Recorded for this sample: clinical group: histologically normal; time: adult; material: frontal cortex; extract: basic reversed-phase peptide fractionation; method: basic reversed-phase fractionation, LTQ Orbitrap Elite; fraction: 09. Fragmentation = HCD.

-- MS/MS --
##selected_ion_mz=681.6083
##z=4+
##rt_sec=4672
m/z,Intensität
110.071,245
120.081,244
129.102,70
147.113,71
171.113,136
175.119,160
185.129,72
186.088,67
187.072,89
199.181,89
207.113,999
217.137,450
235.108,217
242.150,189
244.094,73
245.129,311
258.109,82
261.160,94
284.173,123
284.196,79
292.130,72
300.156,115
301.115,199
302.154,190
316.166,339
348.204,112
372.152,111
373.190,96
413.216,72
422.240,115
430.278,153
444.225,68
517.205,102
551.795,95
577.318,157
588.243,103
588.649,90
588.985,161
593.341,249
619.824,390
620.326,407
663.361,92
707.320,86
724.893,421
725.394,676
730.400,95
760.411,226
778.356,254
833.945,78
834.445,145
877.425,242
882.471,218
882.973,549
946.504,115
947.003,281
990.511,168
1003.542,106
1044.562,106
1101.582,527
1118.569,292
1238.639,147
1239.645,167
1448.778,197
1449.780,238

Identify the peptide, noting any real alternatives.
SFGGADALLGAPFAPLHGGGSLHYALAR
Est. probability: 99%

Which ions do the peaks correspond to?
110.07,imm H
120.08,imm F
171.11,internal LG
175.12,y1
185.13,internal AL
186.09,internal GGA
187.07,internal AD
207.11,a2
235.11,b2
242.15,internal LGA
244.09,internal GAD
245.13,internal PF
258.11,internal ADA
284.20,internal LLG
292.13,b3
300.16,internal DAL
301.12,internal GGAD
316.17,internal APF
348.20,internal PLH
373.19,internal GAPF
413.22,internal PFAP
430.28,y4
517.21,b6-H2O
588.24,b7-H2O
588.65,y17³⁺
588.99,y17³⁺+i
593.34,y5
619.82,y12²⁺
620.33,y12²⁺+i
663.36,internal PFAPLH
724.89,y14²⁺
725.39,y14²⁺+i
730.40,y6
760.41,y15²⁺
833.95,y16²⁺
834.45,y16²⁺+i
882.47,y17²⁺
946.50,y19²⁺
1044.56,y10
1101.58,y11
1238.64,y12
1239.65,b26²⁺
1448.78,y14
1449.78,y14+i